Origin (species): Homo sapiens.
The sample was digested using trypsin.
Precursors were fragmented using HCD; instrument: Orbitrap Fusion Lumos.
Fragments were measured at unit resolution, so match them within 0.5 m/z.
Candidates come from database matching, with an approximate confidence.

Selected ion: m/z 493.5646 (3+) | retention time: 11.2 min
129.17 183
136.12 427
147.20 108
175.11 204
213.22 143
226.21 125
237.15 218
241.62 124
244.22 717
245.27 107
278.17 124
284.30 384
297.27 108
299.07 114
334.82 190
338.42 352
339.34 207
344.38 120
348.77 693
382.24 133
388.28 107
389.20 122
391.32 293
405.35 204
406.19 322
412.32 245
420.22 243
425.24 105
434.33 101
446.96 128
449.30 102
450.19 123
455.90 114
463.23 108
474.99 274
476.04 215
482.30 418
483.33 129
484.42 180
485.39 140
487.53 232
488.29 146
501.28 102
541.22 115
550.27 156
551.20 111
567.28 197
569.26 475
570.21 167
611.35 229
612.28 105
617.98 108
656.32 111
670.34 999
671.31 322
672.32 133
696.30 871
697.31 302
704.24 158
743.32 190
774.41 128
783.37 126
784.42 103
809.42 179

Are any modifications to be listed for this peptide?
No reportable modification.

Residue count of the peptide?
Length: 12 residues.

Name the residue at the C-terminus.
R (arginine).

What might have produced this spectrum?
{"HRTGDEITYQCR": "99%"}

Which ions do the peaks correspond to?
* 175.11 = y1+
* 278.17 = y2+
* 406.19 = y3+
* 569.26 = y4+
* 670.34 = y5+
* 783.37 = y6+
* 567.28 = b5+
* 284.30 = b5++
* 696.30 = b6+
* 348.77 = b6++
* 809.42 = b7+
* 405.35 = b7++
* 455.90 = b8++
* 389.20 = y3-NH3+
* 550.27 = b5-NH3+
* 136.12 = imm Y
* 570.21 = y4+ iso1
* 697.31 = b6+ iso1

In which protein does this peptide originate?
Complement factor H (CFH, P08603), residues 284 to 295.

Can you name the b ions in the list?
b5, b6, b7 and b8.

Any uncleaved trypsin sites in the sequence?
The count is 1, after R2.